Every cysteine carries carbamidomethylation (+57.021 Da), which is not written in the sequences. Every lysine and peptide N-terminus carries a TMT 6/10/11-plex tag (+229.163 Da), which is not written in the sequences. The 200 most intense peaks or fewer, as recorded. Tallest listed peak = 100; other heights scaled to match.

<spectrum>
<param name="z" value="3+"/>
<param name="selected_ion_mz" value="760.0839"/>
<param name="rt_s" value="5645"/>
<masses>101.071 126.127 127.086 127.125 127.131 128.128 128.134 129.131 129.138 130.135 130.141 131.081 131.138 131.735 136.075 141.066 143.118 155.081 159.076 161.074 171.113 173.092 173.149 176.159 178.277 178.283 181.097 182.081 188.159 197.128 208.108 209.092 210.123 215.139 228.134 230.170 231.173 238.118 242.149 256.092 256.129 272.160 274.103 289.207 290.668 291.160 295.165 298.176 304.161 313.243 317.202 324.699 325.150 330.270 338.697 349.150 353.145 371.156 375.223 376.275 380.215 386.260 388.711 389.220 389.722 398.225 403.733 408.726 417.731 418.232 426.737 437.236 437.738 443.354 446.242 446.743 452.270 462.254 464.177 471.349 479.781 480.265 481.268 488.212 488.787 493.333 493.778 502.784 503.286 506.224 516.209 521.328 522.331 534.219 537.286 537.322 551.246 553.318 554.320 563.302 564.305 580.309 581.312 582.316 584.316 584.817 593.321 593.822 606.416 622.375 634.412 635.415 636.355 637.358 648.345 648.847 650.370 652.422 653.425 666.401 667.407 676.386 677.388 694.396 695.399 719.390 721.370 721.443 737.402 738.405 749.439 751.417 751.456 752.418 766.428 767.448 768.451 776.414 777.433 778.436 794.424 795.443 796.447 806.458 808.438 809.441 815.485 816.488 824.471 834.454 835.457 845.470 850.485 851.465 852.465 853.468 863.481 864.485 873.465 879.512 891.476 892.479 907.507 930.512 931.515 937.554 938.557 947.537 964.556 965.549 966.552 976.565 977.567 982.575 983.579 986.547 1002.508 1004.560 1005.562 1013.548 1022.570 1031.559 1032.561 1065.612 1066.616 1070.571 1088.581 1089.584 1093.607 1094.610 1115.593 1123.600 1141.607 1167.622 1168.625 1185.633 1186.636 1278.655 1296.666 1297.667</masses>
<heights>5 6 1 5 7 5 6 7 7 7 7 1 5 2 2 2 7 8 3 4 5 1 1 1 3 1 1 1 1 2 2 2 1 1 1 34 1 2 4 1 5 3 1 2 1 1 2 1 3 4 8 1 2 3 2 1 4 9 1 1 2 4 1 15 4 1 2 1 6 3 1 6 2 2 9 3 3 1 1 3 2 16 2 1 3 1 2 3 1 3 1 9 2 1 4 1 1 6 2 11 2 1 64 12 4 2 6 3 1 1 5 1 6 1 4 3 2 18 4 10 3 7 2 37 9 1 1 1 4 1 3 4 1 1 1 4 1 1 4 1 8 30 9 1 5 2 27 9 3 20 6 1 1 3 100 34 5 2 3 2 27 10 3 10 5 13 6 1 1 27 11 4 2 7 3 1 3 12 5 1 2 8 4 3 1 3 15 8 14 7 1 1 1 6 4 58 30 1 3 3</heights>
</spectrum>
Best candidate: SYTITGLQPGTDYKIY
Reliability: 99%
Mods: only the fixed ones; Calculated monoisotopic mass: 2277.2298 Da; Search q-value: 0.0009; Precursor neutral mass: 2277.230 Da
Annotated peaks: 101.071: Q immonium; 126.127: reporter; 127.086: internal PG-CO; 127.125: reporter; 127.131: reporter; 128.128: reporter; 128.134: reporter; 129.131: reporter; 129.138: reporter; 130.135: reporter; 130.141: reporter; 131.081: internal TG-CO; 131.138: reporter; 136.075: Y immonium; 141.066: internal TG-H2O; 143.118: internal GL-CO; 155.081: internal PG; 159.076: internal TG; 171.113: internal GL; 182.081: y1; 197.128: internal TI-H2O; 215.139: internal TI; 230.170: intact tag; 231.173: intact tag isotope; 238.118: internal PGT-H2O; 242.149: internal LQ; 256.092: internal GTD-H2O; 256.129: internal PGT; 272.160: internal ITG; 274.103: internal GTD; 289.207: a1; 295.165: y2; 317.202: b1; 371.156: internal PGTD; 443.354: internal KI-CO; 452.270: a2; 462.254: b2-H2O; 471.349: internal KI; 480.265: b2; 481.268: b2 isotope; 493.333: internal YK-CO; 521.328: internal YK; 522.331: internal YK isotope; 534.219: internal PGTDY; 553.318: a3; 554.320: a3 isotope; 563.302: b3-H2O; 564.305: b3-H2O isotope; 581.312: b3; 582.316: b3 isotope; 584.316: y8-H2O++; 584.817: y8-H2O++ isotope; 593.321: y8++; 593.822: y8++ isotope; 634.412: y3-H2O; 635.415: y3-H2O isotope; 636.355: internal DYK; 637.358: internal DYK isotope; 648.345: y9-H2O++; 648.847: y9-H2O++ isotope; 652.422: y3; 653.425: y3 isotope; 666.401: a4; 667.407: a4 isotope; 676.386: b4-H2O; 677.388: b4-H2O isotope; 694.396: b4; 695.399: b4 isotope; 737.402: internal TDYK; 738.405: internal TDYK isotope; 749.439: internal DYKI; 767.448: a5; 768.451: a5 isotope; 777.433: b5-H2O; 778.436: b5-H2O isotope; 795.443: b5; 796.447: b5 isotope; 815.485: y4; 816.488: y4 isotope; 824.471: a6; 834.454: b6-H2O; 835.457: b6-H2O isotope; 852.465: b6; 853.468: b6 isotope; 891.476: y14-NH3++; 930.512: y5; 931.515: y5 isotope; 937.554: a7; 938.557: a7 isotope; 947.537: b7-H2O; 965.549: b7; 966.552: b7 isotope; 1013.548: y6-H2O; 1031.559: y6; 1032.561: y6 isotope; 1065.612: a8; 1066.616: a8 isotope; 1070.571: y7-H2O; 1088.581: y7; 1089.584: y7 isotope; 1093.607: b8; 1094.610: b8 isotope; 1167.622: y8-H2O; 1168.625: y8-H2O isotope; 1185.633: y8; 1186.636: y8 isotope; 1296.666: y9-NH3; 1297.667: y9-NH3 isotope

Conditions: Species in the dataset: Canis lupus familiaris and Angiostrongylus vasorum. Sample conditions: material: plasma (citrate); health: healthy; tmt channels: Angiostrongylus vasorum ESP-treated and PBS control, 5 dogs each; extract: post-polymer N-terminal peptides (TAILS). Cleavage enzyme: trypsin. Peptides were fragmented with HCD and the spectra were recorded on Orbitrap Fusion Lumos.